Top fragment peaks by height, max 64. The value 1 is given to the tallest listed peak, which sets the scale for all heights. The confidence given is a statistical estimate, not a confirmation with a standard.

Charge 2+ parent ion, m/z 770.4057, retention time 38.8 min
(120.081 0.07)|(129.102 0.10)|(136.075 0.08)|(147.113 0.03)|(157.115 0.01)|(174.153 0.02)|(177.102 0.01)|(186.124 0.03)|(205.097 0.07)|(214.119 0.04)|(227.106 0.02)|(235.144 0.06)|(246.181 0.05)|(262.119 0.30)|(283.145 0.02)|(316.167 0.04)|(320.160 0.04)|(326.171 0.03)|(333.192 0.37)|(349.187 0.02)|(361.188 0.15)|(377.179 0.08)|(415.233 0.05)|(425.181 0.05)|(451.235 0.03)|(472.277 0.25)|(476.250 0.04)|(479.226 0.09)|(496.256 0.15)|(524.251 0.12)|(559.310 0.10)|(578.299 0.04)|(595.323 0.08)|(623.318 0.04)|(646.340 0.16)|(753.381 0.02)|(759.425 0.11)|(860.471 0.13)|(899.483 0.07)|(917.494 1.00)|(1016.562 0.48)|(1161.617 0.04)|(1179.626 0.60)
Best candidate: FGGVYVGTLSSPEVK
Chance of being right: 99%
Mods: none; Precursor error: -0.8 ppm; Backbone bonds with an ion: 12 of 14; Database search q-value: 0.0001; Measured neutral mass: 1538.797 Da; Residues the ladder does not order: F1-G2, P12-E13
Annotation:
* 147.113 = y1+ +K
* 246.181 = y2+ +V
* 472.277 = y4+ +PE
* 559.310 = y5+ +S
* 646.340 = y6+ +S
* 759.425 = y7+ +L
* 860.471 = y8+ +T
* 917.494 = y9+ +G
* 1016.562 = y10+ +V
* 1179.626 = y11+ +Y
* 205.097 = b2+ +FG
* 262.119 = b3+ +G
* 361.188 = b4+ +V
* 524.251 = b5+ +Y
* 623.318 = b6+ +V
* 129.102 = y1-H2O+
* 899.483 = y9-H2O+
* 1161.617 = y11-H2O+
* 177.102 = a2+
* 333.192 = a4+
* 496.256 = a5+
* 595.323 = a6+
* 214.119 = int. GGV
* 320.160 = int. GVY
* 326.171 = int. PEV
* 377.179 = int. GGVY
* 120.081 = Imm-F
* 136.075 = Imm-Y

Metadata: Proteins were digested with trypsin.